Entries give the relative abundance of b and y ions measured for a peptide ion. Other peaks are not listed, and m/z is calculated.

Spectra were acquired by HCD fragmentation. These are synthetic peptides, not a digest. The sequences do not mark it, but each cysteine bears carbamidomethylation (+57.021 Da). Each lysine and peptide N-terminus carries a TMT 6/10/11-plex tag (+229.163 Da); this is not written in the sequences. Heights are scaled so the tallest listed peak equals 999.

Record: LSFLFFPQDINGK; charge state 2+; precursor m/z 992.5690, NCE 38
moz 343.254, rel_int 629, ion b1
moz 376.276, rel_int 230, ion y1
moz 430.286, rel_int 679, ion b2
moz 433.297, rel_int 480, ion y2
moz 500.785, rel_int 50, ion y7²⁺
moz 547.340, rel_int 519, ion y3
moz 574.319, rel_int 20, ion y8²⁺
moz 577.355, rel_int 879, ion b3
moz 660.424, rel_int 549, ion y4
moz 690.439, rel_int 999, ion b4
moz 775.451, rel_int 210, ion y5
moz 837.507, rel_int 829, ion b5
moz 903.510, rel_int 70, ion y6
moz 984.576, rel_int 430, ion b6
moz 1000.562, rel_int 939, ion y7
moz 1147.631, rel_int 210, ion y8
moz 1209.687, rel_int 10, ion b8
moz 1294.699, rel_int 120, ion y9
moz 1324.714, rel_int 70, ion b9
moz 1407.783, rel_int 50, ion y10
moz 1437.798, rel_int 10, ion b10
moz 1554.852, rel_int 20, ion y11
moz 1641.884, rel_int 20, ion y12

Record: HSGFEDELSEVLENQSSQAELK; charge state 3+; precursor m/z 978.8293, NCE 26
moz 367.229, rel_int 30, ion b1
moz 376.276, rel_int 440, ion y1
moz 451.714, rel_int 50, ion b6²⁺
moz 454.261, rel_int 20, ion b2
moz 489.360, rel_int 350, ion y2
moz 516.235, rel_int 220, ion b7²⁺
moz 560.314, rel_int 40, ion y8²⁺
moz 572.777, rel_int 230, ion b8²⁺
moz 616.293, rel_int 160, ion b9²⁺
moz 617.335, rel_int 50, ion y9²⁺
moz 618.402, rel_int 420, ion y3
moz 680.815, rel_int 979, ion b10²⁺
moz 689.440, rel_int 480, ion y4
moz 730.349, rel_int 999, ion b11²⁺
moz 738.399, rel_int 50, ion y11²⁺
moz 786.891, rel_int 320, ion b12²⁺
moz 787.394, rel_int 180, ion b5
moz 787.933, rel_int 40, ion y12²⁺
moz 817.498, rel_int 220, ion y5
moz 851.412, rel_int 390, ion b13²⁺
moz 902.421, rel_int 70, ion b6
moz 904.530, rel_int 460, ion y6
moz 908.434, rel_int 180, ion b14²⁺
moz 952.512, rel_int 20, ion y15²⁺
moz 972.463, rel_int 559, ion b15²⁺
moz 991.562, rel_int 699, ion y7
moz 1015.979, rel_int 230, ion b16²⁺
moz 1031.463, rel_int 90, ion b7
moz 1059.495, rel_int 70, ion b17²⁺
moz 1119.621, rel_int 180, ion y8
moz 1123.524, rel_int 130, ion b18²⁺
moz 1144.547, rel_int 190, ion b8
moz 1159.043, rel_int 180, ion b19²⁺
moz 1223.564, rel_int 200, ion b20²⁺
moz 1231.579, rel_int 70, ion b9
moz 1233.664, rel_int 290, ion y9
moz 1280.106, rel_int 90, ion b21²⁺
moz 1360.622, rel_int 190, ion b10
moz 1362.706, rel_int 230, ion y10
moz 1459.690, rel_int 270, ion b11
moz 1475.790, rel_int 170, ion y11
moz 1572.774, rel_int 140, ion b12
moz 1574.859, rel_int 30, ion y12
moz 1701.817, rel_int 80, ion b13
moz 1703.901, rel_int 10, ion y13
moz 1815.860, rel_int 20, ion b14

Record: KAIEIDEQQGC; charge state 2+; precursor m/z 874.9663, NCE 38
moz 179.048, rel_int 280, ion y1
moz 236.070, rel_int 160, ion y2
moz 364.129, rel_int 30, ion y3
moz 507.342, rel_int 140, ion b5²⁺
moz 564.855, rel_int 999, ion b6²⁺
moz 587.428, rel_int 190, ion b1
moz 629.376, rel_int 350, ion b7²⁺
moz 658.465, rel_int 160, ion b2
moz 693.406, rel_int 240, ion b8²⁺
moz 757.435, rel_int 50, ion b9²⁺
moz 771.549, rel_int 120, ion b3
moz 785.946, rel_int 20, ion b10²⁺
moz 900.592, rel_int 220, ion b4
moz 1013.676, rel_int 50, ion b5
moz 1128.703, rel_int 200, ion b6
moz 1257.745, rel_int 80, ion b7
moz 1385.804, rel_int 30, ion b8

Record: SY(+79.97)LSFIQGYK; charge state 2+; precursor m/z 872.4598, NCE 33
moz 317.202, rel_int 320, ion b1
moz 376.276, rel_int 999, ion y1
moz 539.339, rel_int 280, ion y2
moz 560.232, rel_int 250, ion b2
moz 596.361, rel_int 929, ion y3
moz 673.316, rel_int 340, ion b3
moz 724.419, rel_int 699, ion y4
moz 760.348, rel_int 190, ion b4
moz 837.503, rel_int 350, ion y5
moz 907.416, rel_int 290, ion b5
moz 984.572, rel_int 170, ion y6
moz 1020.500, rel_int 340, ion b6
moz 1071.604, rel_int 240, ion y7
moz 1148.559, rel_int 240, ion b7
moz 1184.688, rel_int 90, ion y8
moz 1205.581, rel_int 70, ion b8
moz 1368.644, rel_int 80, ion b9
moz 1427.717, rel_int 30, ion y9

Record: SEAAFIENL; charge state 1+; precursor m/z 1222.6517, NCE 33
moz 246.145, rel_int 10, ion y2
moz 317.202, rel_int 90, ion b1
moz 446.245, rel_int 330, ion b2
moz 517.282, rel_int 460, ion b3
moz 588.319, rel_int 879, ion b4
moz 735.387, rel_int 999, ion b5
moz 848.472, rel_int 410, ion b6
moz 977.514, rel_int 280, ion b7
moz 1091.557, rel_int 110, ion b8

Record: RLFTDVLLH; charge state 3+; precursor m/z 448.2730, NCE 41
moz 156.077, rel_int 420, ion y1
moz 193.639, rel_int 20, ion b1²⁺
moz 269.161, rel_int 30, ion y2
moz 374.239, rel_int 20, ion b4²⁺
moz 386.271, rel_int 20, ion b1
moz 431.753, rel_int 999, ion b5²⁺
moz 481.287, rel_int 50, ion b6²⁺
moz 747.471, rel_int 10, ion b4
moz 862.498, rel_int 340, ion b5
moz 961.567, rel_int 40, ion b6

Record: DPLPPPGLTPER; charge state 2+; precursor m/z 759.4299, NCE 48
moz 175.119, rel_int 270, ion y1
moz 304.162, rel_int 20, ion y2
moz 345.197, rel_int 999, ion b1
moz 401.214, rel_int 150, ion y3
moz 433.740, rel_int 50, ion y8²⁺
moz 442.250, rel_int 360, ion b2
moz 502.262, rel_int 40, ion y4
moz 555.334, rel_int 320, ion b3
moz 615.346, rel_int 30, ion y5
moz 652.387, rel_int 30, ion b4
moz 672.367, rel_int 60, ion y6
moz 769.420, rel_int 150, ion y7
moz 866.473, rel_int 100, ion y8
moz 903.514, rel_int 40, ion b7
moz 963.526, rel_int 180, ion y9
moz 1076.610, rel_int 20, ion y10
moz 1173.663, rel_int 180, ion y11